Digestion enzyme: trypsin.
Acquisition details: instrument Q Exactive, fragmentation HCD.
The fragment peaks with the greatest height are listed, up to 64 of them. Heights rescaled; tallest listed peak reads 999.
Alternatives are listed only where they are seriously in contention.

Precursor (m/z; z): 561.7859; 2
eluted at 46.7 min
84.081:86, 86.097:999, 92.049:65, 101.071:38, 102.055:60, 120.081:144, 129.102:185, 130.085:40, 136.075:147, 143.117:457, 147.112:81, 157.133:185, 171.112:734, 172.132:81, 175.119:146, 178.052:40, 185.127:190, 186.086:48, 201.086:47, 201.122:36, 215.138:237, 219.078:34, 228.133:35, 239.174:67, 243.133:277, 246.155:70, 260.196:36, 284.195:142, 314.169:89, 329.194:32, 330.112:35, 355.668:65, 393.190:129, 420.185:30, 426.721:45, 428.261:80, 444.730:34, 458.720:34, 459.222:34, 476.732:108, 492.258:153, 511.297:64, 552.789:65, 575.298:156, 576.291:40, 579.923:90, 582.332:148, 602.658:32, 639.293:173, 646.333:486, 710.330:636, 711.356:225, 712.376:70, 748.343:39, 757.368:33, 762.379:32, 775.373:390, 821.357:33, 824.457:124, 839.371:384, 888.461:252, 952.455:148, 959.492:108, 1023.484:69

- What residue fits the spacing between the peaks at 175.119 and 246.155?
  The peaks are 71.036 apart, matching alanine (A) with residue mass 71.037.

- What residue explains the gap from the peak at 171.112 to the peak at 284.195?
  A difference of 113.083 is observed; it matches leucine or isoleucine (L/I), residue mass 113.084.

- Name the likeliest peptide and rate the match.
  * VALEAM(+15.99)VM(+15.99)AR: secure

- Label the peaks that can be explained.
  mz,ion
86.097,immonium L/I
102.055,immonium E
143.117,a2
157.133,internal AL-CO
171.112,b2
175.119,y1
185.127,internal AL
201.086,internal EA
215.138,internal LE-CO
219.078,internal AM(+15.99)
243.133,internal LE
246.155,y2
284.195,b3
314.169,internal ALE
329.194,y3-CH4SO
355.668,y6²⁺
393.190,y3
420.185,y7²⁺
428.261,y4-CH4SO
444.730,y8-CH4SO²⁺
476.732,y8²⁺
492.258,y4
575.298,y5-CH4SO
639.293,y5
646.333,y6-CH4SO
710.330,y6
775.373,y7-CH4SO
821.357,y7-H2O
839.371,y7
888.461,y8-CH4SO
952.455,y8
959.492,y9-CH4SO
1023.484,y9